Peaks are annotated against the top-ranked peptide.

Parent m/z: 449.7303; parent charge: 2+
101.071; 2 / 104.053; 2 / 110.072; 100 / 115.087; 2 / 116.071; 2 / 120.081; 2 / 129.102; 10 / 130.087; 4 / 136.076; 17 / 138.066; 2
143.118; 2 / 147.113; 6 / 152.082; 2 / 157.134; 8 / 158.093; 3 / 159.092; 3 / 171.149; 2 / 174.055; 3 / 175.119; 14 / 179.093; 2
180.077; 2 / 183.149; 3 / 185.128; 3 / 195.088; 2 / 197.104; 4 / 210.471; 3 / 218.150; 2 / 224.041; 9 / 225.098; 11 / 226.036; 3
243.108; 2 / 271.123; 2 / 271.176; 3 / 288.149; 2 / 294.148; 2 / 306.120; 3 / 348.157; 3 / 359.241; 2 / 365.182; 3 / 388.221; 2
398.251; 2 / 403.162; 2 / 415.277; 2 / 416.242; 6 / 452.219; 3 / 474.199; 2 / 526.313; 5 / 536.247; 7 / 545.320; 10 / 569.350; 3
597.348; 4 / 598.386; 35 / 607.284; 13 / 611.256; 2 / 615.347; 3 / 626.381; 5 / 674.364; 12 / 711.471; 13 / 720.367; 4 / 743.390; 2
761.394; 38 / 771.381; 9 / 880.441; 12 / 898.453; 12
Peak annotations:
175.12 y1 +R
359.24 y3 +AL
545.32 y4 +W
674.36 y5 +E
761.39 y6 +S
225.10 b2 +HS
611.26 b5 +EWA
158.09 y1-17
271.18 y2-17
743.39 y6-18
197.10 a2
898.45 precursor
157.13 int. AL-28
185.13 int. AL
403.16 int. SEW
474.20 int. SEWA
110.07 imm H
159.09 imm W
What it could be:
- HSEWALR (50%)
- HSEWAIR (50%)
The sequence fits with Ile and with Leu.
Observed mass: 897.446 Da

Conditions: The sample under study is from Bacillus subtilis subsp. subtilis str. 168. The sample: strain: 168. Protease for the digest: trypsin. Tandem mass spectra were obtained on Q Exactive.